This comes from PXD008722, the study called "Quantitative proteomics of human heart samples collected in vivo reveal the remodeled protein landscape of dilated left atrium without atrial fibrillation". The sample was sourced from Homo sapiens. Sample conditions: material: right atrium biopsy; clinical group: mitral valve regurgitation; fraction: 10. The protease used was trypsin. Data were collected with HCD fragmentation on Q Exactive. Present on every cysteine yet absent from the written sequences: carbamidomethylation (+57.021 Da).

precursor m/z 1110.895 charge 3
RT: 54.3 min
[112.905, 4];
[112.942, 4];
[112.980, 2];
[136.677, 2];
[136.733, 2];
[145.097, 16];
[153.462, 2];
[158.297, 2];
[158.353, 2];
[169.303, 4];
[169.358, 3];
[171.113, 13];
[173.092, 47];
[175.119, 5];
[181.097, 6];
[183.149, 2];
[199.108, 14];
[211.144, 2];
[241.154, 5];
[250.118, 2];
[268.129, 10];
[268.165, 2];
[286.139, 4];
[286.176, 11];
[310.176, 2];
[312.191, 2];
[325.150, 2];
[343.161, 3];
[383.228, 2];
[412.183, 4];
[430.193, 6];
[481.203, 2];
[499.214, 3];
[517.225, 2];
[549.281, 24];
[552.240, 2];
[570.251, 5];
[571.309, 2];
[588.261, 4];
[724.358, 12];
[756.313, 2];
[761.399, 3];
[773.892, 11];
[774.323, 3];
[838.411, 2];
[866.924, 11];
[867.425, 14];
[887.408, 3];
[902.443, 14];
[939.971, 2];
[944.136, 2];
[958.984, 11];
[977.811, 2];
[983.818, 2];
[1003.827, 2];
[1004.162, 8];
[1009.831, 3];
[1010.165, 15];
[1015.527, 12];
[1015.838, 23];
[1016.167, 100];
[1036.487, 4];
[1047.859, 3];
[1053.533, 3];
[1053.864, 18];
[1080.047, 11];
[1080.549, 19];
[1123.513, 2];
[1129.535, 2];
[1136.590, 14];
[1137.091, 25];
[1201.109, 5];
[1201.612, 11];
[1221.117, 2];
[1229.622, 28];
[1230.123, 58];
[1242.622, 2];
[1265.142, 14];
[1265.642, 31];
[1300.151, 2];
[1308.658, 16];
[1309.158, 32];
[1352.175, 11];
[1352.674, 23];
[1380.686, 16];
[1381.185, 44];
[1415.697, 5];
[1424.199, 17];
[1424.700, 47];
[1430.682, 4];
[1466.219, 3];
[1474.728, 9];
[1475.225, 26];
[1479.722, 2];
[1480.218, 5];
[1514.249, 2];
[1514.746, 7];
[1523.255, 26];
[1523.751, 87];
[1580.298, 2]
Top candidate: TALPTSGSSAGELELLAGEVPARSPGAFDMSGVR - 99%
Modifications: none; Formula: C142H232N40O50S; Backbone bonds with an ion: 23 of 33
Fragment annotation: a2 at 145.097; b2 at 173.092; y1 at 175.119; int. PTS-18 at 268.129; b3-18 at 268.165; int. PTS at 286.139; b3 at 286.176; int. LPT at 312.191; int. PTSG at 343.161; b4 at 383.228; int. PTSGS at 430.193; int. PTSGSS at 517.225; y5 at 549.281; b6 at 571.309; y14(2+) at 724.358; y15(2+) at 773.892; y16(2+) at 838.411; y17(2+) at 866.924; y17(2+) M+1 at 867.425; y18(2+) at 902.443; y19(2+) at 958.984; y20(2+) at 1015.527; y31(3+) at 1015.838; y10 at 1036.487; y32(3+) at 1053.533; y21(2+) at 1080.047; y21(2+) M+1 at 1080.549; y11 at 1123.513; y22(2+) at 1136.590; y22(2+) M+1 at 1137.091; y23(2+) at 1201.109; y23(2+) M+1 at 1201.612; y24-17(2+) at 1221.117; y24(2+) at 1229.622; y24(2+) M+1 at 1230.123; y25(2+) at 1265.142; y25(2+) M+1 at 1265.642; y26-17(2+) at 1300.151; y26(2+) at 1308.658; y26(2+) M+1 at 1309.158; y27(2+) at 1352.175; y27(2+) M+1 at 1352.674; y28(2+) at 1380.686; y28(2+) M+1 at 1381.185; y29-17(2+) at 1415.697; y29(2+) at 1424.199; y29(2+) M+1 at 1424.700; y14-17 at 1430.682; y30-17(2+) at 1466.219; y30(2+) at 1474.728; y30(2+) M+1 at 1475.225; y31-18(2+) at 1514.249; y31-17(2+) at 1514.746; y31(2+) at 1523.255; y31(2+) M+1 at 1523.751